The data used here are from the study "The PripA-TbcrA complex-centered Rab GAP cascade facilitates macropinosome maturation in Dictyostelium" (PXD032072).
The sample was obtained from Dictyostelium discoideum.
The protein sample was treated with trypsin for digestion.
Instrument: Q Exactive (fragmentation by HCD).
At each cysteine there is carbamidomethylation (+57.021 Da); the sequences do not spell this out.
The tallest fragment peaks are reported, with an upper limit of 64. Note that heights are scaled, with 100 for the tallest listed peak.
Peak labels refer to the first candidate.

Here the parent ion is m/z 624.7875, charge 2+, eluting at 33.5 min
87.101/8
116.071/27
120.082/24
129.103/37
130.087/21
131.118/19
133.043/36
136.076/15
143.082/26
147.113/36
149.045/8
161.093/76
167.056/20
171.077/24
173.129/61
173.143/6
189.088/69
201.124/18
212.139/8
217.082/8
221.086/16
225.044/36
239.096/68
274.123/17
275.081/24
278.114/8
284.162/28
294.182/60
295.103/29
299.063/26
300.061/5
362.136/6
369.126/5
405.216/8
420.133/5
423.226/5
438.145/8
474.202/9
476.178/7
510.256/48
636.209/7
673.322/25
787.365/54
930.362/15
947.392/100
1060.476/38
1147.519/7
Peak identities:
| m/z | ion |
|---|---|
| 147.11 | y1 |
| 294.18 | y2 |
| 423.23 | y3 |
| 510.26 | y4 |
| 673.32 | y5 |
| 787.37 | y6 |
| 947.39 | y7 |
| 474.20 | y7 2+ |
| 1060.48 | y8 |
| 1147.52 | y9 |
| 189.09 | b2 |
| 129.10 | y1-H2O |
| 130.09 | y1-NH3 |
| 405.22 | y3-H2O |
| 930.36 | y7-NH3 |
| 171.08 | b2-H2O |
| 284.16 | b3-H2O |
| 161.09 | a2 |
| 173.13 | int SL-CO |
| 201.12 | int SL |
| 217.08 | int SE |
| 274.12 | int LC |
| 275.08 | int CN |
| 278.11 | int NY |
| 438.15 | int CNY |
| 120.08 | Imm-F |
| 133.04 | Imm-C(cam) |
| 136.08 | Imm-Y |
Candidates:
* TSLCNYSEFK: secure
Elemental formula: C54H81N13O19S
Precursor mass error: +9.0 ppm
Explained intensity: 73%
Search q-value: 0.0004
Source protein: Large ribosomal subunit protein eL24 (rpl24, Q54VN6)
Protein positions: 3-12
Protein's organism: Dictyostelium discoideum
Neutral mass: 1247.560 Da